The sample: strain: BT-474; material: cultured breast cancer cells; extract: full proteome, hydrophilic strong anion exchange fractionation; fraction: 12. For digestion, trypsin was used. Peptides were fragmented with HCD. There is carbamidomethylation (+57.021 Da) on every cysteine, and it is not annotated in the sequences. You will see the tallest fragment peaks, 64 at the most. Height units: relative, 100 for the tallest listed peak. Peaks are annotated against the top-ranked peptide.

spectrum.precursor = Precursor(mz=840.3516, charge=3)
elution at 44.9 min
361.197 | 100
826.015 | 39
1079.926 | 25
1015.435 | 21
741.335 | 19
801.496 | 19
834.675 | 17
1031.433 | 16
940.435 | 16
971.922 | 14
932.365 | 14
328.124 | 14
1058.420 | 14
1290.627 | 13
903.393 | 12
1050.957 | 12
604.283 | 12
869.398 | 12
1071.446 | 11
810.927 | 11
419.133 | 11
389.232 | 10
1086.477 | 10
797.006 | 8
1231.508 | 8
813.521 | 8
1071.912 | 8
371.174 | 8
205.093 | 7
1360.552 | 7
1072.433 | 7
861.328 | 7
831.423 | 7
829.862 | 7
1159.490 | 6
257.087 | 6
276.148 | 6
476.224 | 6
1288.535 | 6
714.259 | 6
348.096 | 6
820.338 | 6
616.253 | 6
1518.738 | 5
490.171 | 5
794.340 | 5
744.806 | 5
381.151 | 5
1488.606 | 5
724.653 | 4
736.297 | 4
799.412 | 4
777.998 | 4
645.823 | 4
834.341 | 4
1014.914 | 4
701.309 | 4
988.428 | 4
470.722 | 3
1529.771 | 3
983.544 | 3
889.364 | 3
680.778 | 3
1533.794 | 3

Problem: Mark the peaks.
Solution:
b3	348.096
y2	361.197
y5++	371.174
HQD internal	381.151
b4	419.133
y7++	470.722
y3	476.224
b5	490.171
y4	604.283
y9++	616.253
y10++	680.778
b7	714.259
y18+++	724.653
y11-NH3++	736.297
y5	741.335
y11++	744.806
y19+++	777.998
y12++	794.340
y20+++	797.006
y13++	829.862
parent-H2O+++	834.341
parent-NH3+++	834.675
b8	861.328
y6	869.398
y14++	903.393
b9	932.365
y7	940.435
y15++	971.922
y16++	1015.435
b10	1031.433
y17++	1050.957
b19++	1079.926
y18++	1086.477
b11	1159.490
y9	1231.508
b12	1288.535
y10	1360.552
y11	1488.606

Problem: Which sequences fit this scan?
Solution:
* (carb)-SGCAASHFAVQECMAQHQDWR	0.99